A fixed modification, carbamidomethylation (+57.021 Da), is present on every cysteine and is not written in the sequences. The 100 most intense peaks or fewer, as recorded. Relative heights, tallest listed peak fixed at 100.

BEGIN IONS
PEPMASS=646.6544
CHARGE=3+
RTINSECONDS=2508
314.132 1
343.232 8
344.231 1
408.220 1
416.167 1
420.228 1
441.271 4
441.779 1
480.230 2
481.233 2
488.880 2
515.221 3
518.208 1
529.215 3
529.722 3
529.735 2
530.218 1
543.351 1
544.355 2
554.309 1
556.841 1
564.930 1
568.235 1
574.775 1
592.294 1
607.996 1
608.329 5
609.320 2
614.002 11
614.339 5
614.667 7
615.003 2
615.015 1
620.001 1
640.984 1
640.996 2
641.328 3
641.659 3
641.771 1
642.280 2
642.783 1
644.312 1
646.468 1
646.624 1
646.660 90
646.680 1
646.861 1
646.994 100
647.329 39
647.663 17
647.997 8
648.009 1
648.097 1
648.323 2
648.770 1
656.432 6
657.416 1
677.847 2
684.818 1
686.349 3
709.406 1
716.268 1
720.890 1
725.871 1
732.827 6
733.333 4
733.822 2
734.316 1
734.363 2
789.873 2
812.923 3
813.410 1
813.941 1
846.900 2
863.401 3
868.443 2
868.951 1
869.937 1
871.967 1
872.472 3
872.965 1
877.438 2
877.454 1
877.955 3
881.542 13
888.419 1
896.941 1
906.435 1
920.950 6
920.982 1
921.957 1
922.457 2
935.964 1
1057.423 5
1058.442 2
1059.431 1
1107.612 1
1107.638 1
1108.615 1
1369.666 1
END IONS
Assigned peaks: y3 = 343.232 | y5 = 543.351 | y6 = 656.432 | y8 = 881.542 | y8++ = 441.271 | y10 = 1107.638 | y12++ = 686.349 | y14++ = 812.923 | y15++ = 877.454 | y16++ = 920.950 | b3 = 314.132 | b7++ = 416.167 | b9 = 1057.423 | b9++ = 529.215 | b11++ = 641.771 | b15++ = 846.900 | y12-NH3++ = 677.847 | y15-H2O++ = 868.443 | y16-H3PO4++ = 871.967 | b9-H3PO4++ = 480.230 | b13-H2O++ = 732.827 | b14-NH3++ = 789.873 | p-H3PO4+++ = 614.002 | p-NH3+++ = 640.984 | p+++ = 646.660 | int PRPS[+79.9663] = 518.208 | b9++ M+1 = 529.722 | p-H3PO4+++ M+1 = 614.339 | p+++ M+1 = 646.994 | p+++ M+2 = 647.329 | p+++ M+3 = 647.663 | b13-H2O++ M+1 = 733.333 | y15-H2O++ M+1 = 868.951
Peptide call: PSEPRPS[+79.9663]PEPQISIPVK
Probability correct: 0.99
Close rivals: none
Modified residues: phosphorylation on S7 | Formula: C83H137N22O29P | Share of listed intensity explained: 74% | Backbone bonds with an ion: 10 of 16 | Organism: Homo sapiens | Observed mass: 1936.941 Da | Order not shown by the fragments: P4-R5, P6-S7, P8-E9, P10-Q11, S13-I14, V16-K17

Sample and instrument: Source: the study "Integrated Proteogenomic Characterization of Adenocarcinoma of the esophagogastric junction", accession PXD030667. Sample species: Homo sapiens. The protein sample was treated with trypsin for digestion. The instrument was autoflex.